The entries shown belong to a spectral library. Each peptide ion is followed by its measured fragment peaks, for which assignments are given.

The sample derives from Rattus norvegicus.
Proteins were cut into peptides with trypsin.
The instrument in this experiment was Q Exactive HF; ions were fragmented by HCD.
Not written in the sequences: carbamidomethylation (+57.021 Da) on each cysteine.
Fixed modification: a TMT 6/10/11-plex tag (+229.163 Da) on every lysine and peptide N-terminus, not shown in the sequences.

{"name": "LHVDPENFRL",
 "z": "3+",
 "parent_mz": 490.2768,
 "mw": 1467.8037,
 "mz_values": [110.072, 112.088, 114.092, 120.081, 136.076, 143.118, 158.093, 173.151, 175.120, 215.103, 217.676, 217.701, 226.663, 227.103, 230.171, 240.157, 240.661, 248.181, 276.197, 290.196, 297.206, 304.301, 315.261, 331.666, 341.146, 343.255, 347.207, 347.708, 351.257, 376.276, 393.232, 404.251, 410.786, 419.208, 421.258, 428.282, 436.231, 452.320, 452.583, 460.760, 479.316, 480.314, 517.774, 547.265, 565.271, 579.382, 644.316, 645.302, 657.413, 660.428, 662.227, 662.327, 678.369, 694.412, 708.358, 777.353, 787.345, 820.462, 821.477, 823.473, 826.450, 876.430, 1013.482, 1201.590],
 "intensity_values": [146, 20, 418, 65, 27, 18, 38, 20, 130, 22, 19, 150, 155, 27, 132, 16, 212, 26, 28, 29, 31, 28, 37, 151, 28, 201, 17, 599, 66, 34, 21, 44, 21, 20, 30, 22, 86, 56, 107, 20, 26, 589, 20, 20, 88, 30, 27, 30, 20, 34, 22, 999, 211, 280, 34, 142, 27, 17, 29, 26, 19, 51, 23, 18],
 "annotation": ["immonium H", "immonium R-NH3", "y1-H2O", "immonium F", "", "", "", "", "", "internal VD", "", "", "", "internal PE", "intact tag", "", "b2++", "", "", "b3++", "", "", "a1", "", "internal PEN", "b1", "", "b4++", "", "", "", "", "", "", "", "", "", "a2", "", "b6++", "", "b2", "b7++", "internal ENFR", "", "b3", "internal PENFR", "", "", "", "", "", "y5", "b4", "", "", "", "", "", "", "", "", "", ""]}
Posterior probability: 95%

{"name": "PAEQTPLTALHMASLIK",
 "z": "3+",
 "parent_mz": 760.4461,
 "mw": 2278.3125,
 "mz_values": [110.072, 120.081, 136.076, 175.119, 197.128, 217.082, 230.171, 248.181, 262.151, 269.107, 279.098, 294.180, 311.172, 343.254, 362.135, 374.171, 376.276, 380.145, 473.329, 475.348, 489.200, 489.361, 504.769, 514.810, 525.296, 560.398, 560.815, 572.236, 590.247, 602.454, 604.385, 624.300, 643.303, 671.305, 673.485, 686.447, 689.317, 689.477, 694.894, 705.439, 732.407, 746.422, 751.927, 752.420, 756.410, 774.537, 775.410, 785.507, 795.926, 806.484, 813.544, 829.370, 831.554, 891.559, 930.623, 942.460, 1028.615, 1048.555, 1138.631, 1251.724, 1273.681, 1362.737, 1363.731, 1365.740],
 "intensity_values": [368, 139, 277, 61, 49, 104, 277, 308, 69, 47, 118, 70, 90, 91, 360, 127, 908, 95, 161, 71, 137, 636, 83, 102, 81, 999, 96, 654, 554, 63, 47, 107, 92, 396, 337, 120, 120, 157, 129, 72, 61, 74, 71, 78, 174, 189, 104, 49, 59, 108, 230, 83, 962, 230, 150, 56, 89, 143, 95, 198, 98, 48, 89, 86],
 "annotation": ["immonium H", "", "", "", "", "", "intact tag", "", "", "", "", "", "", "", "", "", "y1", "", "", "", "", "y2", "", "y7++", "", "", "", "", "", "", "", "", "", "", "", "", "", "y4", "b11++", "", "", "", "", "", "b5", "", "", "", "b13++", "", "", "", "", "y6", "", "", "y7", "", "b9", "b10", "", "", "", ""]}
Posterior probability: 99%